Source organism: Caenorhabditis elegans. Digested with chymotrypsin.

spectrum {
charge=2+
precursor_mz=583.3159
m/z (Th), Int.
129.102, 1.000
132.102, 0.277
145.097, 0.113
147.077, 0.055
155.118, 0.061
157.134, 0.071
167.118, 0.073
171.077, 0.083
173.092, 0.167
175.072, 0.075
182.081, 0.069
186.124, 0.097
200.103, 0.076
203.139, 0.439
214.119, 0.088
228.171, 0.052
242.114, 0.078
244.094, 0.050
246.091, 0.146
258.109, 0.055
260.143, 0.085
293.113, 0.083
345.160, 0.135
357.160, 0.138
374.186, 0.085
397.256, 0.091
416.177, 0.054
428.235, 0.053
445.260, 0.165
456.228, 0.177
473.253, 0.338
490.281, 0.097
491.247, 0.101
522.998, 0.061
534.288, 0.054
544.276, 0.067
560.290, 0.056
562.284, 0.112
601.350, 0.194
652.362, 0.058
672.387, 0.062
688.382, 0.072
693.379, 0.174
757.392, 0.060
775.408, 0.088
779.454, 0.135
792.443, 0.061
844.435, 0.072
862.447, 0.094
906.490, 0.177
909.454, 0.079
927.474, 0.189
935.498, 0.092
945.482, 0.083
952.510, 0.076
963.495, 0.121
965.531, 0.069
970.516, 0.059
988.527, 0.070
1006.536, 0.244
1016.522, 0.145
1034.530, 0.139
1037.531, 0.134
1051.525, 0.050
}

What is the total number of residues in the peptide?
Length: 11 residues.

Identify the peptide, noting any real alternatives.
#1 KMNVKSSSTAL (99%)

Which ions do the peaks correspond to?
203.139 (y2), 473.253 (b4), 132.102 (y1), 1006.536 (a10), 601.350 (b5), 906.490 (y9), 456.228 (b4-NH3), 693.379 (y7), 173.092 (internal TA), 445.260 (a4), 246.091 (internal MN), 1016.522 (b10-H2O), 1034.530 (b10), 357.160 (b3-NH3), 345.160 (internal MNV), 1037.531 (y10), 963.495 (b9), 145.097 (internal TA-CO), 186.124 (internal NV-CO), 862.447 (b8), 935.498 (a9), 214.119 (internal NV), 775.408 (b7), 374.186 (b3), 260.143 (b2), 945.482 (b9-H2O), 175.072 (internal SS), 688.382 (b6), 844.435 (b8-H2O), 792.443 (y8), 147.077 (internal SS-CO), 228.171 (internal VK)

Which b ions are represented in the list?
b2, b3, b4, b5, b6, b7, b8, b9 and b10.